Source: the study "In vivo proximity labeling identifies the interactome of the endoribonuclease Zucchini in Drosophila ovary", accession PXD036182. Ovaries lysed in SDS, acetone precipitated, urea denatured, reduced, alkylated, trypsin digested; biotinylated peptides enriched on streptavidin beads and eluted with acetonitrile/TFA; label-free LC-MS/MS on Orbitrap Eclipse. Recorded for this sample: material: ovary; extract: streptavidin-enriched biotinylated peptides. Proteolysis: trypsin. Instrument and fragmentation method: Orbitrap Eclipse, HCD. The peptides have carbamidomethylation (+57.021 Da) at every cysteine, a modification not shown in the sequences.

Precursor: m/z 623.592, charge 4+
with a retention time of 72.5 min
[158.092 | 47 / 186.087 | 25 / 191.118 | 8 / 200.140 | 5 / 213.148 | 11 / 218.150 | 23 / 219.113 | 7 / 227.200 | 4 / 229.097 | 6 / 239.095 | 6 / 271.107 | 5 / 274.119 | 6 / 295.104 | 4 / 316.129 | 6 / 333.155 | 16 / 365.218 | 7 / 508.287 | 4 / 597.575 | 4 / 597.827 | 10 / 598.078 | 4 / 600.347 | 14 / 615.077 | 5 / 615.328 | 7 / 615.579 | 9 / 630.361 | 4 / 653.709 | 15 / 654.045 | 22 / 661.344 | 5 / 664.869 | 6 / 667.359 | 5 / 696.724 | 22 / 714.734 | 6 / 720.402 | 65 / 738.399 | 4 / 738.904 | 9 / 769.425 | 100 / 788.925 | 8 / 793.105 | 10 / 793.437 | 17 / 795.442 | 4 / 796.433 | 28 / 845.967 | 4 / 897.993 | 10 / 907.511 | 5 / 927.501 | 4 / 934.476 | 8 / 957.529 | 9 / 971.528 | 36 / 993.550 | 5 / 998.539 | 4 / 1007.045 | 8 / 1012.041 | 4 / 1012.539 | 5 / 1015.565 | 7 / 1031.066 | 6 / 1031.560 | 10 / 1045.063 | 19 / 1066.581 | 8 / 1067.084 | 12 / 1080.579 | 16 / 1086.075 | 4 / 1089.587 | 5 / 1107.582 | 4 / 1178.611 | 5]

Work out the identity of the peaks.
a2	158.092
b2	186.087
internal AF-CO	191.118
y2-H2O	200.140
y2	218.150
internal AF	219.113
b3-NH3	316.129
b3	333.155
y3	365.218
y10(2+)	508.287
y12(2+)	600.347
y6	630.361
y18(3+)	653.709
y18(3+) M+1	654.045
y13(2+)	664.869
y19(3+)	696.724
y20(3+)	720.402
y14(2+)	738.399
y21(3+)	769.425
y15(2+)	788.925
y22(3+)	793.105
y22(3+) M+1	793.437
y9-NH3	927.501
b9-H2O	998.539
y10	1015.565

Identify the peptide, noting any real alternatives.
NAFAELRITFEALAARSPPAFAK (0.99)

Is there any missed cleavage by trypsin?
The enzyme failed to cut after R7 and R16, giving a count of 2.

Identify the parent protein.
Krueppel homolog 2 (Kr-h2, Q9V447), residues 231 to 253.

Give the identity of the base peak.
mz=769.425; ion=y21(3+); description=the last 21 residues (FAELRITFEALAARSPPAFAK), charge 3+

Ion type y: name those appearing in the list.
y2, y3, y6, y10, y12, y13, y14, y15, y18, y19, y20, y21 and y22.